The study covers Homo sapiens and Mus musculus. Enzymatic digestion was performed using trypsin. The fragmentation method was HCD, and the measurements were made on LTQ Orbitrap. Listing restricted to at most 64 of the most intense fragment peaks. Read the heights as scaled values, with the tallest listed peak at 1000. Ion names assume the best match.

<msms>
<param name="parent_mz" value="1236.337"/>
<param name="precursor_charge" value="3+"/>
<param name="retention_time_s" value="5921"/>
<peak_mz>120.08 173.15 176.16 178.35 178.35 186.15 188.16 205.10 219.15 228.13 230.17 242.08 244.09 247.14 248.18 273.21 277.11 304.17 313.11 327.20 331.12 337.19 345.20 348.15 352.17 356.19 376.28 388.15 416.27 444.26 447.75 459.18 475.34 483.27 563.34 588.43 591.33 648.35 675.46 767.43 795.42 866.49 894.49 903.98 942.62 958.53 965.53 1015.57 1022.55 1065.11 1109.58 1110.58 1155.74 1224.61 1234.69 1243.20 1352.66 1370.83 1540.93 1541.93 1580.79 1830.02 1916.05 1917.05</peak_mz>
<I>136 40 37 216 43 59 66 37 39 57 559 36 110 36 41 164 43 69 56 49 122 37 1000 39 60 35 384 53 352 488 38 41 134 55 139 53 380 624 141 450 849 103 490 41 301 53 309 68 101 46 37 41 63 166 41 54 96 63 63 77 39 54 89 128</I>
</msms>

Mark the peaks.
{"120.08": "immonium F", "205.10": "internal FG", "219.15": "internal VF-CO", "228.13": "internal LN", "230.17": "intact tag", "244.09": "internal DQ", "247.14": "internal VF", "304.17": "internal VFG", "313.11": "internal SDQ-H2O", "327.20": "internal LNV", "331.12": "internal SDQ", "345.20": "b(1)", "352.17": "internal FGF", "356.19": "internal QLN", "376.28": "y(1)", "388.15": "internal GSDQ", "416.27": "a(2)", "444.26": "b(2)", "475.34": "y(2)", "563.34": "a(3)", "588.43": "y(3)", "591.33": "b(3)", "648.35": "b(4)", "675.46": "y(4)", "767.43": "a(5)", "795.42": "b(5)", "866.49": "a(6)", "894.49": "b(6)", "942.62": "y(7)", "958.53": "y(16)^2+", "965.53": "b(7)", "1022.55": "b(8)", "1109.58": "b(9)", "1110.58": "b(9) iso1", "1155.74": "y(9)", "1224.61": "b(10)", "1352.66": "b(11)", "1370.83": "y(11)", "1540.93": "y(13)", "1541.93": "y(13) iso1", "1916.05": "y(16)", "1917.05": "y(16) iso1"}

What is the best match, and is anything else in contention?
(tmt)-DVFGFVAGSDQLNVISC(cam)QGLSQGRPGISLVK(tmt) (confidence 0.99)